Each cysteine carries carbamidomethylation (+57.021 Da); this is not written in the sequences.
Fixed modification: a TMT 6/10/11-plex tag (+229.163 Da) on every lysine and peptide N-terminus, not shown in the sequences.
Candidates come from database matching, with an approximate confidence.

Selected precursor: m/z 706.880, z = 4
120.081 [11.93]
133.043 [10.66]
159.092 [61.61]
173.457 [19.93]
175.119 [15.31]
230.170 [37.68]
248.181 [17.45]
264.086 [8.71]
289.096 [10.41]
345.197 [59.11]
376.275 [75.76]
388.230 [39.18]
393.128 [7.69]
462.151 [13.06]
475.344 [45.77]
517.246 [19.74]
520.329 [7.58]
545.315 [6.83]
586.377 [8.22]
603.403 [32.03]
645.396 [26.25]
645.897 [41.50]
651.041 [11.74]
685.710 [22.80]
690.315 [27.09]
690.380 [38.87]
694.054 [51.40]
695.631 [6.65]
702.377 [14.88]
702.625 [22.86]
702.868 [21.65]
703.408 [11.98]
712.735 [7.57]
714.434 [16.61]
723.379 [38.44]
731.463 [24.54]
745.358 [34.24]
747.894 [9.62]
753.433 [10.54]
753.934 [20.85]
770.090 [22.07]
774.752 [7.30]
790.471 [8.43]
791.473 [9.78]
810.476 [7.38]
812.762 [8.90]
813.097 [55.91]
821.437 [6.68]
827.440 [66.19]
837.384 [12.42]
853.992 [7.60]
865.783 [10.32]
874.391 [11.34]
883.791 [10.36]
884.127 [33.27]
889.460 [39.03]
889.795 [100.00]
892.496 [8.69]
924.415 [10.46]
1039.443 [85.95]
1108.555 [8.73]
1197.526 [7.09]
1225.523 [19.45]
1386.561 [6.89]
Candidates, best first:
- N[Deamidated]GDLDEVKDYVAKGEDVNR	99%
Modified residues: deamidation on N1
Formula: C113[13C]12H201N28[15N]3O42
Share of listed intensity explained: 39%
Bond coverage: 10 of 18
Protein: Myotrophin (MTPN, P58546)
Organism: Homo sapiens
Peak labels: y1 175.119 | y3 388.230 | y10²⁺ 690.380 | y11²⁺ 747.894 | y13³⁺ 651.041 | y14³⁺ 694.054 | y16³⁺ 770.090 | y18³⁺ 827.440 | b1 345.197 | b3 517.246 | b5 745.358 | b6 874.391 | b9²⁺ 723.379 | b13³⁺ 712.735 | b15³⁺ 774.752 | b16³⁺ 813.097 | b18³⁺ 884.127 | parent-H2O⁴⁺ 702.377 | parent-NH3⁴⁺ 702.625 | internal EVK 586.377 | cleaved tag 230.170

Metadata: Derived from Homo sapiens. Sample conditions: material: sperm from semen; clinical group: normal. Proteolysis: trypsin. Data were collected with HCD fragmentation on Orbitrap Fusion.